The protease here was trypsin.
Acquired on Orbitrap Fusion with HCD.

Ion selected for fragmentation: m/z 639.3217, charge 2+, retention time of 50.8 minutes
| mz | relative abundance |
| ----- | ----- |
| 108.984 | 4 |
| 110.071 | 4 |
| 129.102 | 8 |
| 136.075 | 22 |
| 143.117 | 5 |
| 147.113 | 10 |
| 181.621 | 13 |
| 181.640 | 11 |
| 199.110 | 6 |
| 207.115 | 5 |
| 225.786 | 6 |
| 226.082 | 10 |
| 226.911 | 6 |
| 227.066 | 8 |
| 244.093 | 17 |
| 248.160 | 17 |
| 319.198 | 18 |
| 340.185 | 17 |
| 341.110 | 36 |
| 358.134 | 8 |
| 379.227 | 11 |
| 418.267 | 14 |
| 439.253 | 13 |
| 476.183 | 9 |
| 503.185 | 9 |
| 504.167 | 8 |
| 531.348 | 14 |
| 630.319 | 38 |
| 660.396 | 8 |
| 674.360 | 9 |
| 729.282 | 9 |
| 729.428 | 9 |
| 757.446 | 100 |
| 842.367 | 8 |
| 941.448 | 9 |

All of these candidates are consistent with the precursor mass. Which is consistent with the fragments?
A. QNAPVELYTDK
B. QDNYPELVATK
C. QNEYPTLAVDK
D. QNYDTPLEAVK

B: QDNYPELVATK. Matches among the b and y ions: 1 for A, 10 for B, 1 for C and 3 for D.

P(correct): 0.99
Marked peaks: {"129.10": "y(1)-H2O", "136.08": "immonium Y", "147.11": "y(1)", "226.08": "b(2)-H2O", "227.07": "b(2)-NH3", "244.09": "b(2)", "248.16": "y(2)", "319.20": "y(3)", "340.19": "int(PEL)", "341.11": "b(3)-NH3", "358.13": "b(3)", "379.23": "y(7)^2", "418.27": "y(4)", "439.25": "int(PELV)", "503.19": "b(4)-H2O", "504.17": "b(4)-NH3", "531.35": "y(5)", "630.32": "precursor-H2O^2", "660.40": "y(6)", "729.28": "b(6)-H2O", "757.45": "y(7)", "842.37": "b(7)-H2O", "941.45": "b(8)-H2O"}